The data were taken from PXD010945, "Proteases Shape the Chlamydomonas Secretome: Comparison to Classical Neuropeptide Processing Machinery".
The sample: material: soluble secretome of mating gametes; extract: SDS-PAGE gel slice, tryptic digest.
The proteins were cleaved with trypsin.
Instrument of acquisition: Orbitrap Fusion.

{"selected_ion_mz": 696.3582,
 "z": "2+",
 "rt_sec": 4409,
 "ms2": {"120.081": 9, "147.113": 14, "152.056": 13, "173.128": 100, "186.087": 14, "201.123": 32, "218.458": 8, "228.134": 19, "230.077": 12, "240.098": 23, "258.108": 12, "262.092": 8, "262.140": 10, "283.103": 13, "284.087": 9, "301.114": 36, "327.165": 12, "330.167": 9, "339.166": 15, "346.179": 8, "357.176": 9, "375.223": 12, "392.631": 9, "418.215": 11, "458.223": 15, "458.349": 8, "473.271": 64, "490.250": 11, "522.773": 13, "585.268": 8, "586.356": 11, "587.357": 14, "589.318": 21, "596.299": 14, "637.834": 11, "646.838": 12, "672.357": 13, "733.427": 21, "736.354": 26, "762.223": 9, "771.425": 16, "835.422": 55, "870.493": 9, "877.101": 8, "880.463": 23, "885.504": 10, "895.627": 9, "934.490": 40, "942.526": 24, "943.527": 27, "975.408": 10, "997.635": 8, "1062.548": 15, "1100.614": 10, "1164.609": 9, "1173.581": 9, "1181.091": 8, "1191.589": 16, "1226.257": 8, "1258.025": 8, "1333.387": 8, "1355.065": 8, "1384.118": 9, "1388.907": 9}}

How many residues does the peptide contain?
The peptide has 12 residues.

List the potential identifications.
TVEQVVM[+15.9949]VDIDK
Match confidence: confident

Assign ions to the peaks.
{"a2": 173.128, "y7": 835.422, "y8": 934.490, "b2": 201.123, "y6": 736.354, "internal-EQ-H2O": 240.098, "y5": 589.318, "internal-QV": 228.134, "y10": 1191.589, "y7-CH4SO": 771.425, "y9": 1062.548, "internal-VEQ-H2O": 339.166, "b4": 458.223, "y1": 147.113, "y10(2+)": 596.299, "y9-H2O(2+)": 522.773, "y6-CH4SO": 672.357, "y3": 375.223, "internal-EQ": 258.108, "y4": 490.250, "y7(2+)": 418.215, "y2": 262.140, "y10-H2O": 1173.581, "y8-CH4SO": 870.493, "b3": 330.167, "internal-VEQ": 357.176, "internal-VVM[+15.9949]": 346.179}
Likely also present: ANDFGGEIIPSAAK (2+), giving b2 186.087, b3 301.114, y5 473.271, y6 586.356, y9 885.504, y10 942.526